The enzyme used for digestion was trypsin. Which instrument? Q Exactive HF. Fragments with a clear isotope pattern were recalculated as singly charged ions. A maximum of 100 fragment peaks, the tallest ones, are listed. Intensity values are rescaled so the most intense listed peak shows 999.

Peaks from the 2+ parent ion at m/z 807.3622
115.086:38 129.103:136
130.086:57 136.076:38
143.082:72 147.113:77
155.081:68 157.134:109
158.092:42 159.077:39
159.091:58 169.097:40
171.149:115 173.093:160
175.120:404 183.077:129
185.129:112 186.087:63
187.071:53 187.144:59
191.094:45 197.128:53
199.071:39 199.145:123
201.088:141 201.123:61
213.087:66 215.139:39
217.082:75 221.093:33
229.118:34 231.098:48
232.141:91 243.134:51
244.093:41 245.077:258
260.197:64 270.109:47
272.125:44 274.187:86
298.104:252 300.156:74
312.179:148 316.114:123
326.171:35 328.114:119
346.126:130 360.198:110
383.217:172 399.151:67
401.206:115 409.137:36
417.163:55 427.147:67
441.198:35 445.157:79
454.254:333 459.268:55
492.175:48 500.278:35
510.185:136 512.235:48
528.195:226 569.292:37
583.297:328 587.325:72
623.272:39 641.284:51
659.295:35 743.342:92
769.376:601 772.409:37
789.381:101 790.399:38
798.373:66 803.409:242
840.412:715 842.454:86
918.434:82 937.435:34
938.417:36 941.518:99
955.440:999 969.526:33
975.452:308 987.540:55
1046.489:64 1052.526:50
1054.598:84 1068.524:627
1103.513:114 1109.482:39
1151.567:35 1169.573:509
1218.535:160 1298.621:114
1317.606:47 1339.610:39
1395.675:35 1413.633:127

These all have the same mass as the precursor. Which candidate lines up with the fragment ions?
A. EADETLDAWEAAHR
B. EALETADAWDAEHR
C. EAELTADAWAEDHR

Candidate A.

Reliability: 99%
Assigned peaks:
ion	m/z
internal-AA-CO	115.086
internal-AA	143.082
y1-NH3+	158.092
internal-AD-CO	159.077
W immonium	159.091
a2+	173.093
y1+	175.120
b2-H2O+	183.077
internal-AD	187.071
internal-TL-CO	187.144
internal-TL-H2O	197.128
b2+	201.088
internal-LD-CO	201.123
internal-ET-H2O	213.087
internal-TL	215.139
internal-DE-CO	217.082
internal-LD	229.118
internal-ET	231.098
internal-DE	245.077
internal-EAA	272.125
b3-H2O+	298.104
internal-LDA	300.156
y2+	312.179
b3+	316.114
internal-DET-H2O	328.114
internal-DET	346.126
y3+	383.217
internal-TLDA	401.206
a4+	417.163
b4-H2O+	427.147
b4+	445.157
y4+	454.254
b5-H2O+	528.195
y5+	583.297
b6-H2O+	641.284
b6+	659.295
y6+	769.376
y7+	840.412
y8-H2O+	937.435
y8-NH3+	938.417
y8+	955.440
y9+	1068.524
y10-H2O+	1151.567
y10+	1169.573
y11+	1298.621
y12+	1413.633